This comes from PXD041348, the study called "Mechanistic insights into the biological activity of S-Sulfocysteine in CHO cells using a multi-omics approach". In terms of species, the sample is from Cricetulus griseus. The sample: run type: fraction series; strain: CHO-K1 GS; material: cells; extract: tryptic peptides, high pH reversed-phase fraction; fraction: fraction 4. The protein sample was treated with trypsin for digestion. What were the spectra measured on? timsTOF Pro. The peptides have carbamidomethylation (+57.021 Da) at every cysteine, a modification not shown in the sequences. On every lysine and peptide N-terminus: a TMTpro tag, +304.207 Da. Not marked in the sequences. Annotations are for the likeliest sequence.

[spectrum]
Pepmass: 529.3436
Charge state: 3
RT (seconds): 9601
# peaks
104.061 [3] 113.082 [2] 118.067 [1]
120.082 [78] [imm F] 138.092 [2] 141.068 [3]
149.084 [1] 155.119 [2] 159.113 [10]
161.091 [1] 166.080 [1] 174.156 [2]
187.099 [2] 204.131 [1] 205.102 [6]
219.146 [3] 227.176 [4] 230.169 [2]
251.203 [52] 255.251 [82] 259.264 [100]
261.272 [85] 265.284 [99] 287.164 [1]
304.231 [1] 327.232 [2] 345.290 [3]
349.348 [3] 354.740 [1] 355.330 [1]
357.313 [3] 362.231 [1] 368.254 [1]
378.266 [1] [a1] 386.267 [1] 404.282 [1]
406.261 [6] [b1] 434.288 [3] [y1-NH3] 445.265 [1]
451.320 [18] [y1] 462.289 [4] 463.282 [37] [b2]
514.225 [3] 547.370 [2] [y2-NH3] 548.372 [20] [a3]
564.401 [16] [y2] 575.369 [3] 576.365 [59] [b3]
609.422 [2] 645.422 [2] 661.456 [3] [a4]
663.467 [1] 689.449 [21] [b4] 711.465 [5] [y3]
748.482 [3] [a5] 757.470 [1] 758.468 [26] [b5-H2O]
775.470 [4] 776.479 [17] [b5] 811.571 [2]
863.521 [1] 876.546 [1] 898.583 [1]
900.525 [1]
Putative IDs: {"TGLLSVFLK": "confident"}
Modifications: only the fixed ones
Molecular formula: C63[13C]14H130N12[15N]4O18
Theoretical neutral mass: 1585.0100 Da
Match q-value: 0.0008
Observed mass: 1585.009 Da
Stretches of unproven order: none